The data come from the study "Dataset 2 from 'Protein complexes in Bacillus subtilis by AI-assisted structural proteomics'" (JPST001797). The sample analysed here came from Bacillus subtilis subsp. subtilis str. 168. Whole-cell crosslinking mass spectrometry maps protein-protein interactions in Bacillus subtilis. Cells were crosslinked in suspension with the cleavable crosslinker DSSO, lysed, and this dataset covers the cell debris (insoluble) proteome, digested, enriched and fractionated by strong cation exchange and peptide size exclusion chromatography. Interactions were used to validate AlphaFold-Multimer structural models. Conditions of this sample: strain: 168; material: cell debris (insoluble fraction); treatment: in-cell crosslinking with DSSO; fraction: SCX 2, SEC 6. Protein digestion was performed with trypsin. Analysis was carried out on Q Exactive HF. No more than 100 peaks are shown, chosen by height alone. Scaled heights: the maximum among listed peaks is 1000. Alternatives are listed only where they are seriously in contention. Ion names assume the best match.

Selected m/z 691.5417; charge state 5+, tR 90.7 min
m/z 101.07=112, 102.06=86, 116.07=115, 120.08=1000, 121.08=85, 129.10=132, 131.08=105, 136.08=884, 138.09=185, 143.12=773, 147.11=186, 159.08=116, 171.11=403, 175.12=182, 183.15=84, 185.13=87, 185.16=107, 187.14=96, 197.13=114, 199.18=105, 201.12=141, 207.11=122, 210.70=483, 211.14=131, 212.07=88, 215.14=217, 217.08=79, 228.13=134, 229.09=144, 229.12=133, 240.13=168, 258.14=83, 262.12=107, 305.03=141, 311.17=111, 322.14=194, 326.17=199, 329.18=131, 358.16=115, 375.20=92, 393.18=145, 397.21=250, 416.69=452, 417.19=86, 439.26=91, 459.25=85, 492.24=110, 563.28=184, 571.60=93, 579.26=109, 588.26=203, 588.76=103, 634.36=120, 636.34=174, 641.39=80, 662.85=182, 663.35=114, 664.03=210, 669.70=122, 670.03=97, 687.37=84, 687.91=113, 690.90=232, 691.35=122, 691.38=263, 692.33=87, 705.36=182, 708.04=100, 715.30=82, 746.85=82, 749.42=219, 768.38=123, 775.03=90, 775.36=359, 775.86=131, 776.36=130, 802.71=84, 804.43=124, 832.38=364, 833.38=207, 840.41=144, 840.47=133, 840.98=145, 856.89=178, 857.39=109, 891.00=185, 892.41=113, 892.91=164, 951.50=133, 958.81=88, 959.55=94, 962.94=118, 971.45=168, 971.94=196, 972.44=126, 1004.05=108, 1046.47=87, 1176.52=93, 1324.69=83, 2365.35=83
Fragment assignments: Imm-E = 102.06, Imm-F = 120.08, Imm-F M+1 = 121.08, internal-SA-CO = 131.08, Imm-Y = 136.08, a2 = 143.12, internal-SA = 159.08, b2 = 171.11, y1 = 175.12, internal-PI-CO = 183.15, internal-VP = 197.13, internal-ID-CO = 201.12, internal-PI = 211.14, internal-NN = 229.09, internal-ID = 229.12, b3-H2O = 240.13, b3 = 258.14, internal-GGF = 262.12, b4-H2O = 311.17, internal-SAY = 322.14, internal-PID = 326.17, b4 = 329.18, internal-IED = 358.16, internal-GGFI = 375.20, internal-SAYA = 393.18, internal-APID = 397.21, y6²⁺ = 416.69, y6²⁺ M+1 = 417.19, internal-PIDL = 439.26, y3 = 459.25, b5 = 492.24, b6 = 563.28, y14³⁺ = 571.60, y9-H2O²⁺ = 579.26, y9²⁺ = 588.26, y9²⁺ M+1 = 588.76, y12²⁺ = 746.85, y6-CH4SO = 768.38, y13²⁺ = 775.36, y13²⁺ M+1 = 775.86, y13²⁺ M+2 = 776.36, y6 = 832.38, y6 M+1 = 833.38, y14²⁺ = 856.89, y14²⁺ M+1 = 857.39, y15²⁺ = 892.41, y15²⁺ M+1 = 892.91, y17²⁺ = 971.45, y17²⁺ M+1 = 971.94, y17²⁺ M+2 = 972.44, y8 = 1046.47
Possible sequences:
#1 AVSAYAPIDLLVNNAGTAYGGFIEDVPM(+15.99)EHFR, probability 90%
Chemical formula: C156H233N39O48S; Precursor mass error: +0.3 ppm; Share of listed intensity explained: 60%; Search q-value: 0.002; Neutral mass: 3452.672 Da